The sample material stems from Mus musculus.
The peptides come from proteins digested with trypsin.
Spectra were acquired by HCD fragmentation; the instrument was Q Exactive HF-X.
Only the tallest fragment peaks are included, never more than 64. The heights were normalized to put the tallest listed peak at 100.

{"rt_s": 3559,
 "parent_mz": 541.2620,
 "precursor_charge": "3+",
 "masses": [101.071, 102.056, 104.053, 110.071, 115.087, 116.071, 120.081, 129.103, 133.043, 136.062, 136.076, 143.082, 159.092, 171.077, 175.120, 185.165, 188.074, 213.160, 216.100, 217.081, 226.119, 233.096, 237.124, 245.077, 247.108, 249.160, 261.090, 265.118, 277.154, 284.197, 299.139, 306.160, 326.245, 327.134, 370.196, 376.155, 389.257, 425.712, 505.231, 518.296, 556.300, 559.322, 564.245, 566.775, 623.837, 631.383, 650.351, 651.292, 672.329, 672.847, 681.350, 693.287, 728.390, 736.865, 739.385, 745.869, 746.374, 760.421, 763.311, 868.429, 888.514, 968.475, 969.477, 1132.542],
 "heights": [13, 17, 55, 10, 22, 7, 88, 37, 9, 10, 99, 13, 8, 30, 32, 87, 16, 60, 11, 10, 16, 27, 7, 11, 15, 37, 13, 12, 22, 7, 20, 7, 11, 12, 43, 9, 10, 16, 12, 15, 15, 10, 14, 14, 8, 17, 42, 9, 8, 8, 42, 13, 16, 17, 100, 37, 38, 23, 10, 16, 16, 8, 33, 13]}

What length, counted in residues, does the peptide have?
The peptide is 13 residues long.

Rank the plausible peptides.
MEDETQKELETLR
ID confidence: 0.99
Also possible: nothing close

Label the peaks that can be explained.
immonium Q 101.071
immonium E 102.056
immonium M 104.053
y1 175.120
a2 233.096
b2 261.090
y3 389.257
y4 518.296
y9 2+ 559.322
y10 2+ 623.837
y5 631.383
y11-NH3 2+ 672.847
y11 2+ 681.350
y12-H2O 2+ 736.865
y12 2+ 745.869
y12 2+ isotope 746.374
y6 760.421
y7 888.514

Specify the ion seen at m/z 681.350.
The peak at m/z 681.350 is assigned to y11 2+, which represents the last 11 residues (DETQKELETLR), charge 2+.